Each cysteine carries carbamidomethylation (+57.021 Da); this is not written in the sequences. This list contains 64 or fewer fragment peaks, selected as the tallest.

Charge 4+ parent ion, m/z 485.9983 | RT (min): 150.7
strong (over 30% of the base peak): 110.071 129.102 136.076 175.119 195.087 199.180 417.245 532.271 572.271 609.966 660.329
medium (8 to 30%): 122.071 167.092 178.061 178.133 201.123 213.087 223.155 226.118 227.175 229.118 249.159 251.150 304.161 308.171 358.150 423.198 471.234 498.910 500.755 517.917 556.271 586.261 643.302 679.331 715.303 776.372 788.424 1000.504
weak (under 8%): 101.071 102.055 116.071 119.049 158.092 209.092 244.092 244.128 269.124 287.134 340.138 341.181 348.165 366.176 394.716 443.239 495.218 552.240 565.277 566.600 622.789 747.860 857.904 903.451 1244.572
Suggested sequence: ILYGHLDEPDKQDIER [secure]
PTMs: none
Elemental formula: C85H133N23O29
Theoretical neutral mass: 1939.9640 Da
Precursor error: +0.1 ppm
Share of listed intensity explained: 84%
Species: Brugia malayi
Observed mass: 1939.964 Da
Order not shown by the fragments: none
Annotated peaks: 110.071 (H immonium), 572.271 (y14^3), 136.076 (Y immonium), 199.180 (a2), 195.087 (int GH), 175.119 (y1), 609.966 (y15^3), 417.245 (y3), 660.329 (y5), 532.271 (y4), 358.150 (int YGH), 167.092 (int GH-CO), 500.755 (y8^2), 498.910 (y12^3), 788.424 (y6), 679.331 (y11^2), 227.175 (b2), 776.372 (y13^2), 517.917 (y13^3), 643.302 (y5-NH3), 1000.504 (y8), 223.155 (int HL-CO), 201.123 (int LD-CO), 556.271 (y9-H2O^2), 304.161 (y2), 251.150 (int HL), 423.198 (int GHLD), 308.171 (int GHL), 229.118 (int LD), 213.087 (int PD), 471.234 (b8^2), 394.716 (y6^2), 903.451 (y7), 102.055 (E immonium), 158.092 (y1-NH3), 341.181 (int PDK), 244.128 (int DK), 287.134 (y2-NH3), 622.789 (y10^2), 101.071 (Q immonium), 565.277 (y9^2), 366.176 (int HLD), 495.218 (int HLDE), 1244.572 (y10), 244.092 (int QD), 747.860 (y12^2), 857.904 (y14^2)

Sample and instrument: Species sampled: Brugia malayi. The study maps N-linked glycosylation sites across the proteome of the filarial parasite Brugia malayi at three host stages: adult female worms, adult male worms and microfilariae. Tryptic peptides were deglycosylated with PNGase F in 18O water, either without enrichment (total) or after Fbs1-GYR enrichment of N-glycopeptides. Each stage sample was a pooled lysate analysed in technical triplicate. Sample details: material: whole worms; time: adult male; treatment: PNGase F deglycosylation in 18O water; extract: total tryptic peptides (no enrichment). Proteolytic enzyme: trypsin. Note that the instrument was Q Exactive.